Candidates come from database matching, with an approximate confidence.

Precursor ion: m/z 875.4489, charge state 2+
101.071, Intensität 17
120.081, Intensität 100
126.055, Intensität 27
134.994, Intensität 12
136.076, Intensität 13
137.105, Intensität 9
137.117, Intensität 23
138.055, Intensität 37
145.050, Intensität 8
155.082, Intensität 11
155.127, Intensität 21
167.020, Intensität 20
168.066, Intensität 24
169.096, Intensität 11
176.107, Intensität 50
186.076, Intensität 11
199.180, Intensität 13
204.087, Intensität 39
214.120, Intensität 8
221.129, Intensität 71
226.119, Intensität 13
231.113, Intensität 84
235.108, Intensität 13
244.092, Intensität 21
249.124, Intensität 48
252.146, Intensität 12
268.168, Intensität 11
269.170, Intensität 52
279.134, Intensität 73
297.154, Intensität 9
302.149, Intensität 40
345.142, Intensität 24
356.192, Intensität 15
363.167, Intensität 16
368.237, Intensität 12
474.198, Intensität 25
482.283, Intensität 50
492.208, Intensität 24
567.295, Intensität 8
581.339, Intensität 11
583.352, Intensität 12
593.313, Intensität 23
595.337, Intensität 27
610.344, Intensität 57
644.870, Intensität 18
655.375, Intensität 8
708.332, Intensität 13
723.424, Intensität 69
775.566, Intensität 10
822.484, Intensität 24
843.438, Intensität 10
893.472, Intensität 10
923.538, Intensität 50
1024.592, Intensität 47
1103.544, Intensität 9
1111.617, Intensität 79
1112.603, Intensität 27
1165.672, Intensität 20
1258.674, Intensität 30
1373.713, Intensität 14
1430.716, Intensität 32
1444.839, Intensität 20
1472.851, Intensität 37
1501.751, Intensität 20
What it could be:
  FTAGDFSTTVIQNVNK(+8.01)	near certain
Modifications: a heavy SILAC label on K16
Elemental formula: C71[13C]6H120N18[15N]2O26
Calculated mass: 1748.8825 Da
Share of listed intensity explained: 63%
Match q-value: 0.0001
Taxon: Homo sapiens
Precursor neutral mass: 1748.883 Da
Order taken from the database: F1-T2
Peak identities: 101.07 Q immonium; 120.08 F immonium; 137.12 y1-H2O; 155.13 y1; 214.12 internal-NV; 221.13 a2; 231.11 b2-H2O; 235.11 internal-FS; 244.09 internal-AGD; 249.12 b2; 252.15 y2-NH3; 269.17 y2; 302.15 b3-H2O; 345.14 internal-TAGD; 356.19 internal-IQN; 368.24 y3; 474.20 b5-H2O; 482.28 y4; 492.21 b5; 593.31 y5-NH3; 610.34 y5; 723.42 y6; 822.48 y7; 923.54 y8; 1024.59 y9; 1111.62 y10; 1258.67 y11; 1373.71 y12; 1430.72 y13; 1501.75 y14

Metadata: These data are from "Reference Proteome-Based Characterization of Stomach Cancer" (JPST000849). The sample originates from Homo sapiens. Quantitative proteomic characterization of stomach (gastric) cancer cell lines using a SILAC-labelled reference proteome as an internal standard. Several gastric cancer cell lines (SNU-1, SNU-5, SNU-16, MKN-45, MKN-74) were analysed with replicates and peptide fractionation. Recorded for this sample: strain: SNU-1; material: cells; health: stomach cancer; fraction: fraction 7. Digestion protease: trypsin. Mass spectrometer: Q Exactive. Fragmentation method: HCD.